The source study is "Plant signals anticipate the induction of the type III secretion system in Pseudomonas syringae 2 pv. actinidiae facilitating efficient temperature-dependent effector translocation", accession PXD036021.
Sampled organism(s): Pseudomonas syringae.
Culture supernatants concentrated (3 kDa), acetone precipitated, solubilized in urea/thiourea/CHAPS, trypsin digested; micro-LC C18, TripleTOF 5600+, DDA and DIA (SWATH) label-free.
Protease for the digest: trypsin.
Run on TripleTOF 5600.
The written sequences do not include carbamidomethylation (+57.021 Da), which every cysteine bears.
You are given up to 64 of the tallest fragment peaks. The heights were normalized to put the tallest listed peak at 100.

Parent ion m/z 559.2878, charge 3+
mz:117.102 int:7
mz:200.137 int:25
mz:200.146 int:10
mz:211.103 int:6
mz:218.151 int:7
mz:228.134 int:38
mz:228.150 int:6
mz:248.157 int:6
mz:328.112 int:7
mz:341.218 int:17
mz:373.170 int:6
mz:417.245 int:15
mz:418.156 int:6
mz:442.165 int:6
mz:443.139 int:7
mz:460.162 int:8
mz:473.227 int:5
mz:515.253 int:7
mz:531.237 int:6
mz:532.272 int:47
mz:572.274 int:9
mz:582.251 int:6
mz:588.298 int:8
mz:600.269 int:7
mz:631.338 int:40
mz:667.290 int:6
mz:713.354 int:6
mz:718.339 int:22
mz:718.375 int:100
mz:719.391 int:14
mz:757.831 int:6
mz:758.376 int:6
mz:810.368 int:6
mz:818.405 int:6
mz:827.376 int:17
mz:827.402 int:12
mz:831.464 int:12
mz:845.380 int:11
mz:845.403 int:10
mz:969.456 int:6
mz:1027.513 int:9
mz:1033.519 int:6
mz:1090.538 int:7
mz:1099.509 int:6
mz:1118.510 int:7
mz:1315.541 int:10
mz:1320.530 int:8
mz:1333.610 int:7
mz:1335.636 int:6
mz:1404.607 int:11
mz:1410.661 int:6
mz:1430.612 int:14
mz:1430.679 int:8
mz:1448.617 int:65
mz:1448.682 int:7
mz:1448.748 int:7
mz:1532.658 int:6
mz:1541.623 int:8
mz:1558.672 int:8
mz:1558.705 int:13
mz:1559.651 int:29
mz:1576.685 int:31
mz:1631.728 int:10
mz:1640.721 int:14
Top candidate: NILSGTGDSLSVDAQAK (confidence 99%)
Calculated mass: 1674.8424 Da; Precursor error: -0.5 ppm; Share of listed intensity explained: 44%; Bonds covered: 11 of 16; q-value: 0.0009; Protein match: Hrp pili protein HrpA (hrpA, A0AAW4E0V3); Protein positions: 41-57; Organism: Pseudomonas syringae; Neutral mass: 1674.842 Da; Residues whose order the peaks leave open: N1-I2, S4-T6, A14-Q15, A16-K17
Fragment annotation:
200.137,a2
218.151,y2
228.134,b2
341.218,b3
373.170,int(GDSL)
417.245,y4
515.253,y5-17
532.272,y5
631.338,y6
718.375,y7
758.376,b8
827.402,b9-18
831.464,y8
845.403,b9
1027.513,b11-18
1033.519,y10
1090.538,y11
1335.636,y14
1448.748,y15